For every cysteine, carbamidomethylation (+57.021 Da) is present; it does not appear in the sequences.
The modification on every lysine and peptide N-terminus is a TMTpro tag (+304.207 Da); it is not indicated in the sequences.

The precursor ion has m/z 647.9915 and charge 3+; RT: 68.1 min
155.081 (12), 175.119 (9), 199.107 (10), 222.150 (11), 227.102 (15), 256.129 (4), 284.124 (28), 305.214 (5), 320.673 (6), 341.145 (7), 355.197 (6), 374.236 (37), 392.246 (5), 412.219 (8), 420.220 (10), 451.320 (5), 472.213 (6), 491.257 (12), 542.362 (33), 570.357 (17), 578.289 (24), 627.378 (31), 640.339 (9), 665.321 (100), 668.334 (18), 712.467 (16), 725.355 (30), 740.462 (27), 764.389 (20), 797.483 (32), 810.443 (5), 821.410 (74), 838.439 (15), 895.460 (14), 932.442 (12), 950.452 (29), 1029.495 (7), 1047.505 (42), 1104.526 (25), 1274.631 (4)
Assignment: S(ph)PVGLGPEGVSSASSAR (99%)
Mods: phosphorylation on S1
Formula: C72[13C]7H134N21[15N]2O31P
Calculated mass: 1940.9529 Da
Precursor mass error: -0.1 ppm
Matched intensity: 83%
Bond coverage: 13 of 16
Protein match: Cyclin-T2 (Ccnt2, Q7TQK0)
Taxon: Mus musculus
Observed mass: 1940.953 Da
Residues the ladder does not order: P2-V3, S14-A16
Identified fragments:
155.081  internal GP
175.119  y1
199.107  internal PE-CO
227.102  internal PE
284.124  internal GPE
305.214  intact tag
341.145  internal GPEG
420.220  y4
472.213  b1
491.257  y5
570.357  b3-H3PO4
578.289  y6
627.378  b4-H3PO4
640.339  a3
665.321  y7
668.334  b3
725.355  b4
740.462  b5-H3PO4
764.389  y8
797.483  b6-H3PO4
810.443  a5
821.410  y9
838.439  b5
895.460  b6
932.442  y10-H2O
950.452  y10
1029.495  y11-H2O
1047.505  y11
1104.526  y12
1274.631  y14

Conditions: Sample: Mus musculus. Sample conditions: material: chondrocytes; extract: phosphopeptide enriched (Fe-NTA); fraction: 02. Cleaved with trypsin. MS used: Orbitrap Fusion Lumos.